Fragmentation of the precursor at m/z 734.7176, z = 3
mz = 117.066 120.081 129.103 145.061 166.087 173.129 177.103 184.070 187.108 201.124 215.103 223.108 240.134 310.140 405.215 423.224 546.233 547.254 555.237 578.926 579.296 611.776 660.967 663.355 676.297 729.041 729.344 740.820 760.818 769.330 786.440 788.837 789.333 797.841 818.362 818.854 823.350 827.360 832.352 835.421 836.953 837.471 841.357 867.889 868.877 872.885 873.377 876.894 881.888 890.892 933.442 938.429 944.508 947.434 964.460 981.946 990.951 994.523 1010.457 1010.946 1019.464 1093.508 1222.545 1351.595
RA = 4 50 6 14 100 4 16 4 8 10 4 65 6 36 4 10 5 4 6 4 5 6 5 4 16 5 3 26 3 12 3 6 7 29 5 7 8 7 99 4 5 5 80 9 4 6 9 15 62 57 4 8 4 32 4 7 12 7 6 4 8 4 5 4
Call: DVTDVTGDRGVTVTETKVPGR
Estimated probability: 60%
Neutral mass: 2201.131 Da
Fragment matches: 786.440: y7 | 836.953: y16^2 | 994.523: y19^2 | 663.355: y19^3 | 215.103: b2 | 187.108: a2 | 729.041: parent-17^3

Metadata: Sample details: material: tempeh; extract: SDS lysate, S-Trap tryptic peptides. The peptides result from digestion with trypsin. For these measurements the instrument was Orbitrap Exploris 480 and fragmentation was done by HCD.